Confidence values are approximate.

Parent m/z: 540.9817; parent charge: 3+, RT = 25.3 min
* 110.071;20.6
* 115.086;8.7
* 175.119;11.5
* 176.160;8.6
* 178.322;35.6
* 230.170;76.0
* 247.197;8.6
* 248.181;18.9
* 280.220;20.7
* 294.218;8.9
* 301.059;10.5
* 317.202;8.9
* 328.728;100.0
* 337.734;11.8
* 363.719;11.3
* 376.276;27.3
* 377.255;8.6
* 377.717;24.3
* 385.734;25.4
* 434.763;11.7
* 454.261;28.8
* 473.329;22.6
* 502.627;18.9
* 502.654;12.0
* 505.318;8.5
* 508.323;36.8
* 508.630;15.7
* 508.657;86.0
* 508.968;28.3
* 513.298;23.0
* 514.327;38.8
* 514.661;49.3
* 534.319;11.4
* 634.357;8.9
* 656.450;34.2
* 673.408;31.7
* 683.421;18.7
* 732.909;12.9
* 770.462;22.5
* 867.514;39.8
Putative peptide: [TMT6plex]-K[TMT6plex]S[Phospho]PPPAEK[TMT6plex]
Probability: 0.99
Theoretical neutral mass: 1619.9256 Da | Share of listed intensity explained: 44% | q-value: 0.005 | Organism: Mus musculus | Observed mass: 1619.923 Da | Termini: one end was not made by the enzyme
What each peak is:
ion	m/z
whole tag	230.170
b1^2	294.218
b2-H3PO4^2	328.728
y1	376.276
b3-H3PO4^2	377.255
b2^2	377.717
y5^2	385.734
y2	505.318
p-H3PO4^3	508.323
b2-H3PO4	656.450
y4	673.408
y5	770.462
y6	867.514

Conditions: The sample was taken from Mus musculus. Sample conditions: strain: C57BL/6J; material: quadriceps muscle; extract: TiO2 phosphopeptide enrichment (acetyl-lysine flow-through); sex: male; mixed groups: young, aged, aged + Corylin, pooled reference. Protease: trypsin. Instrument = Orbitrap Fusion Lumos.